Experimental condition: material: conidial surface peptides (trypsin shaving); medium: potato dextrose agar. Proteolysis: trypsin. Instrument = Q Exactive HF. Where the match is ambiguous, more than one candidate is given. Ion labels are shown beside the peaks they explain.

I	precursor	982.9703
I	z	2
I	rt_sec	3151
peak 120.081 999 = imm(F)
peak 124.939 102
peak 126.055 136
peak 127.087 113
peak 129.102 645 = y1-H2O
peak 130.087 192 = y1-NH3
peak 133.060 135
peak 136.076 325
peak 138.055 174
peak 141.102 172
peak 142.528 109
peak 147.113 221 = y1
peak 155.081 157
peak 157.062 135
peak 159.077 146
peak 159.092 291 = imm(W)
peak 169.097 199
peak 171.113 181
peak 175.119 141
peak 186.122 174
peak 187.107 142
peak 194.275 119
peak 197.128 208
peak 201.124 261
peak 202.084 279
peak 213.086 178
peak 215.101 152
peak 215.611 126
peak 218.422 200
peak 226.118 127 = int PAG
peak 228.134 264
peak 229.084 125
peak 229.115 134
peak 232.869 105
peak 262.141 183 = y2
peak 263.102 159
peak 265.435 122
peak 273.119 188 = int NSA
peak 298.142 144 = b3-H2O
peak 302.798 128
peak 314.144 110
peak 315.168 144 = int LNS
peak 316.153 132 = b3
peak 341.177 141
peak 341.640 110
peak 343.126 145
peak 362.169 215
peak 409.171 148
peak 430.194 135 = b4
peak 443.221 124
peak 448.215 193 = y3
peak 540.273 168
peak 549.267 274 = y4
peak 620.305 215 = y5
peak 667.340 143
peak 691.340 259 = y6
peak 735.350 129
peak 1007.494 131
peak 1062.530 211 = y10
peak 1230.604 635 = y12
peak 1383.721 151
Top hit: SDLNSAFPAGTNVAATWDK
Certainty: 99%
Calculated mass: 1963.9276 Da
Matched intensity: 43%
Measured neutral mass: 1963.926 Da
Termini: one end was not made by the enzyme
Residues whose order the peaks leave open: S1-L3, S5-F7, P8-A9, G10-V13